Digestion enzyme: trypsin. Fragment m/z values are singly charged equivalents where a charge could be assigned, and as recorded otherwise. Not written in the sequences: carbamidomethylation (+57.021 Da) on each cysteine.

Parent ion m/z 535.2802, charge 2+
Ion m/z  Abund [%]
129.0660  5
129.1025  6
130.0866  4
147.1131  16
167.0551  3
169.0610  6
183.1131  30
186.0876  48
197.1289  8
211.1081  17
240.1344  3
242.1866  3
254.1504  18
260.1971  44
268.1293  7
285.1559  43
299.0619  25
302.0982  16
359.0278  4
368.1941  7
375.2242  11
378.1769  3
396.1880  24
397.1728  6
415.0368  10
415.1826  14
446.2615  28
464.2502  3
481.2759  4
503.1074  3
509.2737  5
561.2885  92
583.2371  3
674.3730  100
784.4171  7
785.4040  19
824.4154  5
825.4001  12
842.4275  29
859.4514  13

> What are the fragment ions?
129.1025,y1-18
130.0866,y1-17
147.1131,y1
183.1131,a2
186.0876,internal GQ
211.1081,b2
240.1344,a3
242.1866,y2-18
260.1971,y2
268.1293,b3
285.1559,internal VGQ
302.0982,internal DAD
368.1941,a4
375.2242,y3
378.1769,b4-18
396.1880,b4
415.1826,internal IDAD
446.2615,y4
481.2759,a5
509.2737,b5
561.2885,y5
674.3730,y6
784.4171,y7-18
785.4040,y7-17
842.4275,y8-17
859.4514,y8

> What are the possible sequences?
  [Gln->pyro-Glu]-QVGQIDADLK: 0.99